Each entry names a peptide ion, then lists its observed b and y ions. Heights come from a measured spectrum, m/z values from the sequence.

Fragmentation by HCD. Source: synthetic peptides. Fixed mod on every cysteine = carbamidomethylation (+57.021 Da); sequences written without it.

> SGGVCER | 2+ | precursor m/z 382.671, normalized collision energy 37
145.06	41	b2
175.12	50	y1
202.08	24	b3
282.13	2	y4++
304.16	16	y2
464.19	100	y3
563.26	17	y4
620.28	42	y5
677.30	34	y6

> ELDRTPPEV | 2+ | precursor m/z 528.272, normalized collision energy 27
118.09	57	y1
243.13	13	b2
308.16	2	b5++
344.18	38	y3
356.68	26	b6++
405.21	34	b7++
441.23	79	y4
469.73	21	b8++
514.26	12	b4
542.28	9	y5
615.31	51	b5
698.38	8	y6
712.36	10	b6
809.42	4	b7
813.41	58	y7
926.49	3	y8
938.46	100	b8

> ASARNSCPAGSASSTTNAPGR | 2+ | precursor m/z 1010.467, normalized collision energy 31
175.12	15	y1
329.19	52	y3
386.21	27	b4
400.23	25	y4
500.26	11	b5
514.27	8	y5
587.29	10	b6
615.32	12	y6
716.37	12	y7
747.32	26	b7
803.40	9	y8
846.37	22	b18++
890.43	15	y9
915.41	21	b9
931.43	9	y19++
961.47	8	y10
1048.50	17	y11
1059.46	11	b11
1105.52	20	y12
1130.50	11	b12
1217.53	13	b13
1273.61	100	y14
1433.64	10	y15
1506.66	9	b16
1520.68	19	y16
1620.70	15	b17
1634.72	19	y17
1691.74	49	b18

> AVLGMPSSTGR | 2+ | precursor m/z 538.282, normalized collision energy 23
171.11	20	b2
175.12	1	y1
232.14	1	y2
284.20	9	b3
302.66	8	y6++
333.19	1	y3
341.22	13	b4
368.18	4	y7++
396.69	1	y8++
420.22	1	y4
453.23	39	y9++
472.26	23	b5
502.76	1	y10++
507.25	2	y5
569.31	1	b6
604.30	100	y6
656.34	1	b7
735.35	8	y7
743.38	1	b8
792.37	33	y8
844.42	1	b9
905.45	20	y9

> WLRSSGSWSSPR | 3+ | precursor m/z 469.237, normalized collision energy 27
136.59	1	y2++
175.12	4	y1
180.11	1	y3++
223.62	3	y4++
272.17	13	y2
300.17	1	b2
316.66	6	y5++
359.20	22	y3
387.70	1	b7++
446.24	100	y4
456.27	1	b3
480.74	3	b8++
524.25	1	b9++
543.30	1	b4
553.77	10	y10++
610.31	22	y11++
632.32	20	y5
687.36	11	b6
719.35	2	y6
774.39	36	b7
776.37	3	y7
960.47	4	b8

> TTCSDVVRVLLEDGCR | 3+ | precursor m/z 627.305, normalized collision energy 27
175.12	2	y1
203.10	21	b2
363.13	1	b3
375.17	1	y6++
392.17	9	y3
450.17	1	b4
460.22	3	b8++
507.20	5	y4
509.75	3	b9++
559.29	3	y9++
565.19	1	b5
566.29	2	b10++
608.83	8	y10++
622.84	1	b11++
636.24	9	y5
658.36	10	y11++
664.26	1	b6
715.87	16	y12++
749.32	11	y6
759.39	43	y13++
763.33	1	b7
839.41	100	y14++
862.41	2	y7
889.93	8	y15++
919.43	1	b8
961.48	1	y8
1018.50	1	b9
1131.58	1	b10

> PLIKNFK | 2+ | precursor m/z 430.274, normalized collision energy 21
147.11	8	y1
211.14	52	b2
294.18	3	y2
324.23	8	b3
325.21	1	y5++
357.22	1	b6++
381.75	16	y6++
408.22	10	y3
452.32	3	b4
536.32	24	y4
566.37	3	b5
649.40	100	y5
713.43	8	b6
762.49	37	y6

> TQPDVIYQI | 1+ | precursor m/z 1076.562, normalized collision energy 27
230.11	40	b2
260.16	16	y2
541.26	53	b5
654.35	55	b6
817.41	29	b7
847.46	100	y7
945.47	20	b8

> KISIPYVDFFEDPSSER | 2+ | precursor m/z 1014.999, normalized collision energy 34
175.12	17	y1
242.19	6	b2
329.22	5	b3
442.30	10	b4
575.28	100	y5
690.31	4	y6
794.35	3	y13++
966.42	4	y8
1113.48	14	y9
1228.51	7	y10
1327.58	4	y11
1587.70	6	y13

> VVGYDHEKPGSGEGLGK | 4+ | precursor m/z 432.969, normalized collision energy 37
147.11	46	y1
199.14	20	b2
204.13	100	y2
317.22	16	y3
374.24	51	y4
399.21	26	y12+++
401.21	29	y9++
437.55	12	y13+++
465.26	5	y10++
491.90	8	y14+++
503.28	9	y5
510.91	22	y15+++
528.25	8	b16+++
543.93	2	y16+++
560.30	24	y6
598.31	31	y12++
647.34	26	y7
655.82	19	y13++
704.36	42	y8
765.86	14	y15++
801.41	96	y9
929.51	18	y10
1058.55	9	y11